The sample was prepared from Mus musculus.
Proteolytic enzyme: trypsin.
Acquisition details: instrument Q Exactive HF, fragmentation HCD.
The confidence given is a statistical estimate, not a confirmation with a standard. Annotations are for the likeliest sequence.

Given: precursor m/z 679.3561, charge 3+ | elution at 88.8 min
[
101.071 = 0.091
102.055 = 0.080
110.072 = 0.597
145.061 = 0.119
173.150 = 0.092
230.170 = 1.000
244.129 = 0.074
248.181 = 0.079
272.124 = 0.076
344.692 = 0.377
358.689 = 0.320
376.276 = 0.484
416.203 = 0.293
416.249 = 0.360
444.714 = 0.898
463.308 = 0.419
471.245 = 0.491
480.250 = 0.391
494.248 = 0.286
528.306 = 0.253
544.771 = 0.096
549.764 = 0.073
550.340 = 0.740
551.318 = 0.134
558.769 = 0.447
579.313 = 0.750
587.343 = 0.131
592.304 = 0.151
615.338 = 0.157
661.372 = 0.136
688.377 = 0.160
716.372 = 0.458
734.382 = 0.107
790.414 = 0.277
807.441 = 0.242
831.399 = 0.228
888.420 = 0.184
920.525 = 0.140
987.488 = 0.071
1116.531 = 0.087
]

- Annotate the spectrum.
  376.276 y1
463.308 y2
550.340 y3
807.441 y5
920.525 y6
416.249 b1
579.313 b2
716.372 b3
358.689 b3^2
831.399 b4
416.203 b4^2
888.420 b5
444.714 b5^2
987.488 b6
494.248 b6^2
1116.531 b7
558.769 b7^2
661.372 y4-H2O
790.414 y5-NH3
549.764 b7-H2O^2
551.318 a2
688.377 a3
272.124 internal-N[Deamidated]GV
101.071 immonium Q
102.055 immonium E
110.072 immonium H
230.170 whole tag

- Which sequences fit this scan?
  #1 [TMT6plex]-WYHN[Deamidated]GVELQESSK[TMT6plex], probability 99%

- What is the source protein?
  Titin (Ttn, A2ASS6), residues 34196 to 34208.

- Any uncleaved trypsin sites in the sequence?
  No.